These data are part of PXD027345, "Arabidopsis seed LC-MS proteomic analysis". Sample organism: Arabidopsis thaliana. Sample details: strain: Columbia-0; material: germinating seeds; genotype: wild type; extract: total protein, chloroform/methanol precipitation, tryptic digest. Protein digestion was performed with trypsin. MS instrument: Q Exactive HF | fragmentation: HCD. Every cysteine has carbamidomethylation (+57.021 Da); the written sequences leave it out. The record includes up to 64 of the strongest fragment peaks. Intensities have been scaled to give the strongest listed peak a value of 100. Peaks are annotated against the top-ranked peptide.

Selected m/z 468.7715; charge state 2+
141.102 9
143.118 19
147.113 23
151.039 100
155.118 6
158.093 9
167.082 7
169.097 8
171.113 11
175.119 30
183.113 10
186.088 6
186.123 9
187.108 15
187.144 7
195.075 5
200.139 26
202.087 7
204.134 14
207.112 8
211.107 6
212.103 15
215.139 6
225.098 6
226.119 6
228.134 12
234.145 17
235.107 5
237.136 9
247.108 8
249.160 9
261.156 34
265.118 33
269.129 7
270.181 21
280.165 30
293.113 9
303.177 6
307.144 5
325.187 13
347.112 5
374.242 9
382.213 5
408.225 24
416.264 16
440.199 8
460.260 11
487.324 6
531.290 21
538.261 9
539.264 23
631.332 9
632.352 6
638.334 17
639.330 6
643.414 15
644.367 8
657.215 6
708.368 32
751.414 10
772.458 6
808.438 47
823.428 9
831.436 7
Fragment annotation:
y1: 147.113
y2: 204.134
y3: 261.156
y4: 408.225
y5: 539.264
y6: 638.334
y7: 751.414
y8: 808.438
b2: 186.123
y2-NH3: 187.108
b2-NH3: 169.097
precursor-NH3(2+): 460.260
int GLV: 270.181
Best match: KGLVMFGGK
Certainty: very high, 99%
Elemental formula: C43H73N11O10S
Precursor mass error: +2.3 ppm
Bonds covered: 8 of 8
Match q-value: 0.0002
Measured neutral mass: 935.528 Da
Order not fixed by the main ion series: none